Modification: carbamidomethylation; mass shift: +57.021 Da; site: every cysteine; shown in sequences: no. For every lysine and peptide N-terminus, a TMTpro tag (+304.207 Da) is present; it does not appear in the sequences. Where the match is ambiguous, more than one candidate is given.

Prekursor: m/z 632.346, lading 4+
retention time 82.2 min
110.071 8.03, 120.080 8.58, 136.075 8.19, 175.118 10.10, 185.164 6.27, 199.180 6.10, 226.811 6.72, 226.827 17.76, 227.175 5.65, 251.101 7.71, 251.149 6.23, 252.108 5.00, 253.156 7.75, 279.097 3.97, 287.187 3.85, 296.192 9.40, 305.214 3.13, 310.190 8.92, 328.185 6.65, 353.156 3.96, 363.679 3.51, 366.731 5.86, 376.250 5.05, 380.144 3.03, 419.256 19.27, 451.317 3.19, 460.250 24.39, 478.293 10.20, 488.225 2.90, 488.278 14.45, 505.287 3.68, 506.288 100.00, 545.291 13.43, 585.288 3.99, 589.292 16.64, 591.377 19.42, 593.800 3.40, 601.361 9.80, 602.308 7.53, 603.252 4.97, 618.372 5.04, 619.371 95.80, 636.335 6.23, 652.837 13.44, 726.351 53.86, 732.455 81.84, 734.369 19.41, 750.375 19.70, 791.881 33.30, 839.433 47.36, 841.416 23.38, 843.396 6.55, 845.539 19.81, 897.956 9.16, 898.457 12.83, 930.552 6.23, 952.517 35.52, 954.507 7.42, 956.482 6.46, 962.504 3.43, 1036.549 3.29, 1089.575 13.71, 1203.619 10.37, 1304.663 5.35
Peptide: NSILLVDYTNHLIHEGVER (confidence 99%)
PTMs: only the fixed ones | Chemical formula: C106[13C]7H181N29[15N]2O34 | Cleavages seen: 16 of 18 | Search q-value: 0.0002 | Source protein: NolG efflux transporter (nolG, Q6MM46) | Protein positions: 927-945 | Taxon: Bdellovibrio bacteriovorus | Measured neutral mass: 2525.355 Da | Residues the ladder does not order: G16-E18
Peak annotations:
110.071,immonium H
136.075,immonium Y
175.118,y1
199.180,IL-CO internal
227.175,IL internal
251.101,DY-CO internal
251.149,HL internal
252.108,NH internal
279.097,DY internal
305.214,intact tag
328.185,LVD internal
353.156,TNH internal
363.679,y6++
380.144,DYT internal
419.256,b1
460.250,y4
478.293,a2
488.278,b2-H2O
506.288,b2
545.291,y9++
589.292,y5
591.377,a3
593.800,y10-NH3++
601.361,b3-H2O
602.308,y10++
619.371,b3
652.837,y11++
726.351,y6
732.455,b4
734.369,y12++
791.881,y13++
839.433,y7
841.416,y14++
845.539,b5
897.956,y15++
898.457,y15++ isotope
952.517,y8
954.507,y16++
1089.575,y9
1203.619,y10
1304.663,y11

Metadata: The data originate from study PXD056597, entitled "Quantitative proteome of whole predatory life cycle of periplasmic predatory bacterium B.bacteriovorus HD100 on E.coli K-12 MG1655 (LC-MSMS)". Origin (species): Bdellovibrio bacteriovorus HD100. Recorded for this sample: strain: HD100 and K-12 MG1655; material: cell pellet; genotype: wild type; medium: Ca/HEPES buffer. The proteins were cleaved with trypsin. Acquisition was done on Orbitrap Fusion Lumos.